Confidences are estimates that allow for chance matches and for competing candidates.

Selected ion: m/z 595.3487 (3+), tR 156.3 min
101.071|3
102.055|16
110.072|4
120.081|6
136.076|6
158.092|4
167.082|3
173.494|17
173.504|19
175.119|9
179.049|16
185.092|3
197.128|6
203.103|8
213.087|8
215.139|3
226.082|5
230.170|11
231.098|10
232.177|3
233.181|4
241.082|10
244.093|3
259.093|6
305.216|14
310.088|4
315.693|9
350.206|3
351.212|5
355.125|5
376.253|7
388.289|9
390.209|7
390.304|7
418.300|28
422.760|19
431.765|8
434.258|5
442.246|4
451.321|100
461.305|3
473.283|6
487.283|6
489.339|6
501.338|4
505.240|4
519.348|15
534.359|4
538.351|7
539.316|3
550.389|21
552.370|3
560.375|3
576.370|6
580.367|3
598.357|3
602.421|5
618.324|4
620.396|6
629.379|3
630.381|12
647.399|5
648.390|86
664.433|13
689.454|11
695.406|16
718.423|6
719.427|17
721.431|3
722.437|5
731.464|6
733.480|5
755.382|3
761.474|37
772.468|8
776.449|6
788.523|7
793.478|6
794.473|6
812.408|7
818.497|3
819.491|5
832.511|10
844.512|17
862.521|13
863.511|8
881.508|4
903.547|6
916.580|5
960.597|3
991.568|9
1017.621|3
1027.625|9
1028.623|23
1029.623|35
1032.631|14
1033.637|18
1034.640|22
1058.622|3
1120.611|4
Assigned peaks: 451.321 -> y1, 550.389 -> y2, 664.433 -> y3, 793.478 -> y4, 418.300 -> b1, 519.348 -> b2, 648.390 -> b3, 761.474 -> b4, 862.521 -> b5, 991.568 -> b6, 1120.611 -> b7, 776.449 -> y4-NH3, 501.338 -> b2-H2O, 630.381 -> b3-H2O, 844.512 -> b5-H2O, 390.304 -> a1, 620.396 -> a3, 733.480 -> a4, 102.055 -> imm. E, 305.216 -> tag ion
Peptide call: [TMTpro]-ITELTEENVK[TMTpro]
Confidence: 99%
Modified residues: a TMTpro tag on the N-terminus and a TMTpro tag on K10 | Elemental formula: C66[13C]14H136N14[15N]4O26 | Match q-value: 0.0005 | Order not fixed by the main ion series: none

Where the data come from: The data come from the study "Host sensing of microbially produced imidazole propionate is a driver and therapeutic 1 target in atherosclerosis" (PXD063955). The sample was prepared from Mus musculus. The peptides result from digestion with trypsin. Instrument and fragmentation method: Orbitrap Fusion, HCD.